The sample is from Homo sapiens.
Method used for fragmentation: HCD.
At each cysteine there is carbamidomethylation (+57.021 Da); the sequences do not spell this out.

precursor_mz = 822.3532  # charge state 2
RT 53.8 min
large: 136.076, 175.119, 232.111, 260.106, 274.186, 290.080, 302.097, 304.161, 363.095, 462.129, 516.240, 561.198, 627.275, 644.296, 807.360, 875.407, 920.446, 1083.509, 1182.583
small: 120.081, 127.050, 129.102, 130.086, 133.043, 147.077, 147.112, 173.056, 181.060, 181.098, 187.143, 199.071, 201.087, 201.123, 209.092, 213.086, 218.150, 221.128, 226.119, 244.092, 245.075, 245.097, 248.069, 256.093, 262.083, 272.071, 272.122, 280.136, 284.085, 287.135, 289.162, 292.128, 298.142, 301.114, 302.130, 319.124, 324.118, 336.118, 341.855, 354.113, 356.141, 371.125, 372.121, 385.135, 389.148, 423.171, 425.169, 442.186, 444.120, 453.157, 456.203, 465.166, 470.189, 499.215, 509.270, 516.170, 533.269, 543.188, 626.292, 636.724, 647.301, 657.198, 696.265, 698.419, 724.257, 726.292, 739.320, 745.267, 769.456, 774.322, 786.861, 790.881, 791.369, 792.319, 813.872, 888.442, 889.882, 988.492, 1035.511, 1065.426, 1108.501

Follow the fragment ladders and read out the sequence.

The precursor sits at m/z 822.3532 with charge 2+, so the neutral mass is 1642.692 Da.

y ladder as read from the C-terminus, with water plus a proton (19.018) as the base:
y1 175.119: +156.101 = R
y2 304.161: +129.042 = E
y4 516.240: +212.079 = a gap (could be D + P, in either order)
y5 644.296: +128.056 = Q
y6 807.360: +163.064 = Y
y7 920.446: +113.086 = L/I
y8 1083.509: +163.063 = Y
y9 1182.583: +99.074 = V
Step from the final y ion to the whole peptide (MH+): 461.12 = a stretch that the mass alone does not identify

b series (read from the N-terminus; start 1.007, a proton):
b2 173.056: +172.049 = a gap (could be D + G, in either order)
b3 302.097: +129.041 = E
b4 462.129: +160.032 = C(+57.02)
b5 561.198: +99.069 = V
b6 724.257: +163.059 = Y

Reading, N- to C-terminus: <172.049>ECVYLYQ<212.079>ER (unresolved stretches are given as masses). I and L are not distinguished.

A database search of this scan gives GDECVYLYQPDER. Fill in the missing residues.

Gap 172.049 -> GD (172.048)
Gap 212.079 -> PD (212.080)
The whole peptide comes to 1642.693 Da, against 1642.692 measured.

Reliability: 99%
Peak labels: immonium C(cam) (133.043), immonium Y (136.076), b(2) (173.056), y(1) (175.119), PD internal (213.086), QP internal (226.119), CV-CO internal (232.111), DE internal (245.075), CV internal (260.106), EC-CO internal (262.083), EC-H2O internal (272.071), b(3)-H2O (284.085), y(2)-NH3 (287.135), EC internal (290.080), YQ internal (292.128), b(3) (302.097), y(2) (304.161), ECV internal (389.148), CVY internal (423.171), b(4)-H2O (444.120), b(4) (462.129), QPDE internal (470.189), y(4)-NH3 (499.215), y(4) (516.240), b(5)-H2O (543.188), b(5) (561.198), y(5)-H2O (626.292), y(5)-NH3 (627.275), y(5) (644.296), a(6) (696.265), b(6) (724.257), y(6) (807.360), y(7) (920.446), y(8) (1083.509), y(9) (1182.583)